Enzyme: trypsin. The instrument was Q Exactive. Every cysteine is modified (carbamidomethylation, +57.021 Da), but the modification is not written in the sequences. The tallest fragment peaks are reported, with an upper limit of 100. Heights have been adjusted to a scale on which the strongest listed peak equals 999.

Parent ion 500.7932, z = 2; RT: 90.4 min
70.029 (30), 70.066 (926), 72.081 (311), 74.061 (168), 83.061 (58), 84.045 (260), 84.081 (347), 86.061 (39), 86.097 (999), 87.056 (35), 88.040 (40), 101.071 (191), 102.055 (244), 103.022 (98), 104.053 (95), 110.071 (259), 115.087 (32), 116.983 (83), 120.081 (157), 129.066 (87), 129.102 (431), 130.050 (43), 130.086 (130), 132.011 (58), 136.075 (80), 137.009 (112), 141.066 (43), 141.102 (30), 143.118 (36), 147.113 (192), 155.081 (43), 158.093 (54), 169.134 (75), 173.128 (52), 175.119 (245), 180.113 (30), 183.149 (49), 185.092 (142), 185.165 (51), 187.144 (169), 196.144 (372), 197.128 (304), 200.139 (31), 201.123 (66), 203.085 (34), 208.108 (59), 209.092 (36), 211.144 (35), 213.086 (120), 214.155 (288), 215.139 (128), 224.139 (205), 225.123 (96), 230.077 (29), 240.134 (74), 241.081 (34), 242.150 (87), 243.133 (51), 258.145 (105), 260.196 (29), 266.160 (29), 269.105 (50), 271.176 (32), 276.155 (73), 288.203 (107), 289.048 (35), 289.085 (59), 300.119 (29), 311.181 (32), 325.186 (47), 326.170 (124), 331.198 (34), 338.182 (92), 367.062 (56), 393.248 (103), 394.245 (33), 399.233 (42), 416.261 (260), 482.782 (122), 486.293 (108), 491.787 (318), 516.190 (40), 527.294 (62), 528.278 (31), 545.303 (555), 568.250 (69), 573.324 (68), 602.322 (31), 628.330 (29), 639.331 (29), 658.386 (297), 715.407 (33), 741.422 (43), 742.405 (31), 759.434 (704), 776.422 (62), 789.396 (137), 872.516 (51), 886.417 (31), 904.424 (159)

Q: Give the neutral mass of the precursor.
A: M = (m/z − 1.00728) × 2 = 999.572 Da.

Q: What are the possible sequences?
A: QLTLEQLR
Confidence: 0.99

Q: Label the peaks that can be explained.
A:
ion	m/z
y1	175.12
y2	288.20
y3	416.26
y4	545.30
y5	658.39
y6	759.43
y7	872.52
b2	242.15
y1-NH3	158.09
y2-NH3	271.18
y3-NH3	399.23
y4-H2O	527.29
y4-NH3	528.28
y6-H2O	741.42
y6-NH3	742.41
b2-H2O	224.14
b2-NH3	225.12
b3-H2O	325.19
b3-NH3	326.17
a1	101.07
a2	214.16
precursor-H2O^2+	491.79
T immonium	74.06
E-H2O immonium	84.05
L/I immonium	86.10
E immonium	102.06

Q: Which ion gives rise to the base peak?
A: m/z: 86.097 | Ion: L/I immonium | Description: the immonium ion of leucine or isoleucine